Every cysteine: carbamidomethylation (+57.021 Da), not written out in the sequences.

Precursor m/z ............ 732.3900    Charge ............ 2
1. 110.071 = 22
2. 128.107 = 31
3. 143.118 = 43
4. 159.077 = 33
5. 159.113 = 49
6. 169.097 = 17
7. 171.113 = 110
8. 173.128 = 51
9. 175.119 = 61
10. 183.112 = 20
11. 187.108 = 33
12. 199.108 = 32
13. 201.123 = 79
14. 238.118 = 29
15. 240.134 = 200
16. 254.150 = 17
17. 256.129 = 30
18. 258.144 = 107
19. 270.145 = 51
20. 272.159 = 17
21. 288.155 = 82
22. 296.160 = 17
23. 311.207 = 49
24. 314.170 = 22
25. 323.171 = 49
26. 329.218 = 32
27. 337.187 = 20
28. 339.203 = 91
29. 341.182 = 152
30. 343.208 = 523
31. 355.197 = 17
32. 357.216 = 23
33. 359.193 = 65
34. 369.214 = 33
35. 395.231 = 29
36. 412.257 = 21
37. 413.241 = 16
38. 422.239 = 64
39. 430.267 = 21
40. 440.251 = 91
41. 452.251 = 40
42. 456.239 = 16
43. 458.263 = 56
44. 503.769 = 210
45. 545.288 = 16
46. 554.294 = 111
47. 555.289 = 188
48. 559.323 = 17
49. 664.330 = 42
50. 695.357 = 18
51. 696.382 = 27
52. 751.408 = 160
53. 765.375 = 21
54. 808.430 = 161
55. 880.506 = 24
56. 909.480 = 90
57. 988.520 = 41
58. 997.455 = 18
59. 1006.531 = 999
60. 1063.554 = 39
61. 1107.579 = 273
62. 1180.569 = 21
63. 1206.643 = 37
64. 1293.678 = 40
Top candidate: VASVTPTGPVPDPAR (90%)
Modifications: none
Chemical formula: C64H106N18O21
Precursor error: -8.6 ppm
Bond coverage: 10 of 14
Protein match: GAS2-like protein 1 (GAS2L1, Q99501)
Neutral mass: 1462.765 Da
Order taken from the database: V1-A2, P9-V10, P11-D12, P13-A14
What each peak is: 1006.531: y10, 343.208: y3, 1107.579: y11, 503.769: y10 2+, 240.134: b3-H2O, 555.289: y5, 808.430: y8, 751.408: y7, 554.294: y11 2+, 171.113: b2, 258.144: b3, 339.203: b4-H2O, 440.251: b5-H2O, 909.480: y9, 288.155: SVT internal, 201.123: VT internal, 359.193: ASVT internal, 175.119: y1, 458.263: b5, 173.128: VT-CO internal, 270.145: SVT-H2O internal, 159.113: SV-CO internal, 143.118: a2, 988.520: y10-H2O, 1293.678: y13, 452.251: PTGPV internal, 1206.643: y12, 159.077: AS internal, 187.108: SV internal, 199.108: TP internal, 329.218: a4, 256.129: PTG internal, 238.118: PTG-H2O internal, 357.216: b4, 430.267: a5, 183.112: VT-H2O internal, 355.197: TGPV internal, 169.097: PA internal, 254.150: GPV internal, 545.288: y11-H2O 2+

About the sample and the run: This one is from Homo sapiens. Fragmentation | HCD.